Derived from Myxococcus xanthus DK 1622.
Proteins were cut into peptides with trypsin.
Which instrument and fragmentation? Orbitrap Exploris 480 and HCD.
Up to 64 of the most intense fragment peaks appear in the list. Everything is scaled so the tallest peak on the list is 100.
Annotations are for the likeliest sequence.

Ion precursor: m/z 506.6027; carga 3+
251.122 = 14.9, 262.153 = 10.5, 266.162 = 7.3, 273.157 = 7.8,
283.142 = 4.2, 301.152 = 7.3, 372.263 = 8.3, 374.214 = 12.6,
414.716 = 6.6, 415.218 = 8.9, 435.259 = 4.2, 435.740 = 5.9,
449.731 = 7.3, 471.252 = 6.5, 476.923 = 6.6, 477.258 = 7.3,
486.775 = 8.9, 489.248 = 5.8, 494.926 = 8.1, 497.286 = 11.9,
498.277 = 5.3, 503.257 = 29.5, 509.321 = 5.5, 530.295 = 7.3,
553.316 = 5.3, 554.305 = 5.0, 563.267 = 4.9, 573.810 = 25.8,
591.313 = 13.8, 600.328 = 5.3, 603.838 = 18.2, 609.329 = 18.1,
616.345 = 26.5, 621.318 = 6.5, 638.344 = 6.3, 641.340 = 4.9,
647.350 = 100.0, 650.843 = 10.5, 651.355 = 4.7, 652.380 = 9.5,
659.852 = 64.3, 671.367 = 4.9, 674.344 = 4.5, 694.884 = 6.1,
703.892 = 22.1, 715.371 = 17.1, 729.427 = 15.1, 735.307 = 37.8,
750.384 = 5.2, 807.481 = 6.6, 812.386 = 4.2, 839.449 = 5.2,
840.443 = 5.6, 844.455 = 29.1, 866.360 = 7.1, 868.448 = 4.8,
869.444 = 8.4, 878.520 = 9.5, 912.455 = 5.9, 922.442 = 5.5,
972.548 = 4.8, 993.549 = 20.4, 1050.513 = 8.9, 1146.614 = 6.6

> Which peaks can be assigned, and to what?
374.214 (y3 +QAR), 503.257 (y4 +E), 616.345 (y5 +L), 729.427 (y6 +L), 844.455 (y7 +D), 972.548 (y8 +K), 486.775 (y8++), 530.295 (y9++ +S), 1146.614 (y10 +S), 573.810 (y10++), 609.329 (y11++ +A), 659.852 (y12++ +T), 301.152 (b3 +AQT), 674.344 (b7), 600.328 (y11-H2O++), 650.843 (y12-H2O++), 715.371 (y13-NH3++), 283.142 (b3-H2O), 273.157 (a3)

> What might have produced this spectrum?
* AQTASSKDLLEQAR 99%
Probably mixed in: ILSGGVDANALHKPK (3+), giving 372.263 (y3), 509.321 (y4), 807.481 (y7), 878.520 (y8), 993.549 (y9)